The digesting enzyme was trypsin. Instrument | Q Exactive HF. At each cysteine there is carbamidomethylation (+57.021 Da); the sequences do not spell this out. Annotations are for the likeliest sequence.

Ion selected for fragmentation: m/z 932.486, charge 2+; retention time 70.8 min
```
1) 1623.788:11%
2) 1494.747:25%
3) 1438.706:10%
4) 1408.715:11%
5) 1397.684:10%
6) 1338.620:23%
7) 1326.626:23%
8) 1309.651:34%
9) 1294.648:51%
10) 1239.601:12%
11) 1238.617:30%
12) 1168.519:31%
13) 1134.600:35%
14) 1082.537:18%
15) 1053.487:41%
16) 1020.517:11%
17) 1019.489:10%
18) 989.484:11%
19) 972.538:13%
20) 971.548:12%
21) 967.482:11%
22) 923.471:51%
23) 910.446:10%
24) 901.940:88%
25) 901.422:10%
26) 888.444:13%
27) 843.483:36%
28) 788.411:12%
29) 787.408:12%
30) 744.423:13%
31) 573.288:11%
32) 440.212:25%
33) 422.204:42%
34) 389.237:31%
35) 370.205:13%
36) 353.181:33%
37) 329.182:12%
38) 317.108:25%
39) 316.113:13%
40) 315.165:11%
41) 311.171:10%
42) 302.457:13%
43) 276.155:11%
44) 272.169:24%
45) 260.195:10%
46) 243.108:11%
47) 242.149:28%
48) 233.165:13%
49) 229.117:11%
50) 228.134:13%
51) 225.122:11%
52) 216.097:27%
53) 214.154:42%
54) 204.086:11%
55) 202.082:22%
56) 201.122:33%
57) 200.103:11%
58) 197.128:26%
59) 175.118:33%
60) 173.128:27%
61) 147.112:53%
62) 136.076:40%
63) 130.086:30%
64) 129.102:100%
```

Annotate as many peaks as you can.
129.10  y1-H2O
130.09  y1-NH3
136.08  imm Y
147.11  y1
214.15  a2
225.12  b2-NH3
242.15  b2
276.16  y2
311.17  internal IQS-H2O
329.18  internal IQS
353.18  b3-NH3
370.21  b3
389.24  y3
440.21  b4-NH3
744.42  y6
843.48  y7
923.47  p-H2O++
971.55  y8
1134.60  y9
1294.65  y10
1494.75  y12

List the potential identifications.
QIQSLCYQVNQIIEK
Assignment confidence: very strong, 99%
Further peaks fit a co-eluting peptide: SLNLQAGVVESTENIYK (2+, m/z 932.99): b2 201.12, b3 315.17, y9 1082.54, y11 1238.62, y12 1309.65